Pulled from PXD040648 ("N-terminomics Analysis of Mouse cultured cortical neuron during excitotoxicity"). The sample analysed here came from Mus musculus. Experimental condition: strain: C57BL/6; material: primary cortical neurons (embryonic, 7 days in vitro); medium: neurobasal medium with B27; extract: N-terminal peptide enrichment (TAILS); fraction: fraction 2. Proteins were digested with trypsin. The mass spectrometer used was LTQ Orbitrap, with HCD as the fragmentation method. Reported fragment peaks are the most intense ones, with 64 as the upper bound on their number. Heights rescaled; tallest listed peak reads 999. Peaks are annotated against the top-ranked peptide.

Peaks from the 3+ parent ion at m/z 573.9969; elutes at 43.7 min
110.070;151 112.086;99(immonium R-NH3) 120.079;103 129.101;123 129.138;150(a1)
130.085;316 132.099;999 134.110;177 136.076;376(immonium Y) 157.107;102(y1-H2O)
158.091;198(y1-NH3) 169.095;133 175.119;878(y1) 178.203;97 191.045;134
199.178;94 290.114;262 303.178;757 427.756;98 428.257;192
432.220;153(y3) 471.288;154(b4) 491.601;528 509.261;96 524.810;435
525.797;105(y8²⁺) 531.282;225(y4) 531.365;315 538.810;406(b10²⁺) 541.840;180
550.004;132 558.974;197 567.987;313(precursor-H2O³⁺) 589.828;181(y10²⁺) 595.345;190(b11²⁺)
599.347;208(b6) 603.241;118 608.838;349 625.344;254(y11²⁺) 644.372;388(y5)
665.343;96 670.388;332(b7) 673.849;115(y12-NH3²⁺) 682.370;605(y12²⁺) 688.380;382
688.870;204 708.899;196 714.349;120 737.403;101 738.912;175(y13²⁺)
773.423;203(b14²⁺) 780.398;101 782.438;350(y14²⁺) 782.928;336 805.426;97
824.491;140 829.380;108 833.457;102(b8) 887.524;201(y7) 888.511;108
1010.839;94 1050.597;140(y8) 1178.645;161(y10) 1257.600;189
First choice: K[+28.0313]SLNAGAYSK[+28.0313]LVQER
Certainty: fairly confident, 85%
PTMs: dimethylation on K1 and dimethylation on K10
Elemental formula: C76H130N22O23
Theoretical neutral mass: 1718.9679 Da
Mass error: +0.6 ppm
Bond coverage: 12 of 14
From protein: Palmitoyl-protein thioesterase 1 (Ppt1, O88531)
Taxon: Mus musculus
Measured neutral mass: 1718.969 Da
Stretches of unproven order: S9-K10, Q13-E14